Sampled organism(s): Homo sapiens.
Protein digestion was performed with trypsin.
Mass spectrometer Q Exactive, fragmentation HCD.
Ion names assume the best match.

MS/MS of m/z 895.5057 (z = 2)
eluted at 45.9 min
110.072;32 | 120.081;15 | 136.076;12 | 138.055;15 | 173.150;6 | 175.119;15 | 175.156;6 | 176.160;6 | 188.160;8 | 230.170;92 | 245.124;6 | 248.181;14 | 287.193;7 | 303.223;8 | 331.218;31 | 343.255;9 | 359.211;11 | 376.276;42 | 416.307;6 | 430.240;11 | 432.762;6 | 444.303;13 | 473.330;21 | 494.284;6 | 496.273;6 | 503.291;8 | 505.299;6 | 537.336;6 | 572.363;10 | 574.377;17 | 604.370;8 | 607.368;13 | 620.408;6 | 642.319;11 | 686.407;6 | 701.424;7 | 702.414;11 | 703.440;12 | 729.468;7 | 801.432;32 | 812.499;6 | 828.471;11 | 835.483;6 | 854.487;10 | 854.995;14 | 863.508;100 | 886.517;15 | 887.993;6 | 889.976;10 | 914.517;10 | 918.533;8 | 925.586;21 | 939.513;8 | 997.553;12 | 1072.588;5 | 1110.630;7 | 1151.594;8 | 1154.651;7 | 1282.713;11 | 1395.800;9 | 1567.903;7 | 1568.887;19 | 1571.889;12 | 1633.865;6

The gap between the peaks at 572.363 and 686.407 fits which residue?
The separation is 114.044, consistent with asparagine (N) at residue mass 114.043.

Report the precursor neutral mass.
Mass (neutral) 1788.997 Da, computed as (m/z − 1.00728) × 2.

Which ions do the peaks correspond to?
175.12 → y1 +R
503.29 → y4 +QLS
729.47 → y6 +LL
331.22 → b1 +[TMT6plex]-T
444.30 → b2 +I
572.36 → b3 +Q
686.41 → b4 +N
801.43 → b5 +D
914.52 → b6 +I
245.12 → y2-NH3
812.50 → y7-CH4SO
430.24 → y7-NH3 2+
925.59 → y8-CH4SO
1154.65 → y10-CH4SO
1282.71 → y11-CH4SO
1395.80 → y12-CH4SO
997.55 → b7-CH4SO
303.22 → a1
416.31 → a2
886.52 → a6
863.51 → prec-CH4SO 2+
230.17 → cleaved tag

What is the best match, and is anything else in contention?
[TMT6plex]-TIQNDIM[Oxidation]LLQLSR
Confidence: firm
Alternatives: none

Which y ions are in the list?
y1, y4 and y6.

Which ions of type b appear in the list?
b1, b2, b3, b4, b5 and b6.